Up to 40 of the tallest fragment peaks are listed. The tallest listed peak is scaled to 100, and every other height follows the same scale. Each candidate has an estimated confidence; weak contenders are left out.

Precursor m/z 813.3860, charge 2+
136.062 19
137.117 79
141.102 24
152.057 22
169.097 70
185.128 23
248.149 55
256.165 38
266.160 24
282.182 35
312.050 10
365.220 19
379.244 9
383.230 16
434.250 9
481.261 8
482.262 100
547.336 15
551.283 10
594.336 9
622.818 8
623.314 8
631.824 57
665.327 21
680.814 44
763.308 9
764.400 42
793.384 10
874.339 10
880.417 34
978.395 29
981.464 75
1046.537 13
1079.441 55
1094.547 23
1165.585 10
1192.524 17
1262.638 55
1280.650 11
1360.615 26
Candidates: {"K[+8.0142]EPAITSQNS[+79.9663]PEAR[+10.0083]": "99%"}
Mods: a heavy SILAC label on K1, phosphorylation on S10 and a heavy SILAC label on R14
Chemical formula: C51[13C]12H107N14[15N]6O27P
Explained intensity: 82%
Protein match: Transcription elongation factor A protein 1 (TCEA1, P23193)
Residues: 91-104
Organism: Homo sapiens
Measured neutral mass: 1624.757 Da
Assignments: 141.102 is internal-PA-CO | 169.097 is internal-PA | 185.128 is y1 | 248.149 is b2-H2O | 256.165 is y2 | 266.160 is b2 | 282.182 is internal-PAI | 383.230 is internal-PAIT | 434.250 is b4 | 482.262 is y4 | 547.336 is b5 | 551.283 is y5-H3PO4 | 631.824 is y12-H3PO4^2 | 665.327 is y6-H3PO4 | 680.814 is y12^2 | 763.308 is y6 | 764.400 is p-H3PO4^2 | 793.384 is y7-H3PO4 | 874.339 is y7-NH3 | 880.417 is y8-H3PO4 | 978.395 is y8 | 981.464 is y9-H3PO4 | 1046.537 is b10-H3PO4 | 1079.441 is y9 | 1094.547 is y10-H3PO4 | 1165.585 is y11-H3PO4 | 1192.524 is y10 | 1262.638 is y12-H3PO4 | 1360.615 is y12

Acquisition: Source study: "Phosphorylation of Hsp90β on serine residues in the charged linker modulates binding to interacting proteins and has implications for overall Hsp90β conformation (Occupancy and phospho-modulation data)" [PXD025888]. The material is from Homo sapiens. MS used: Orbitrap Fusion.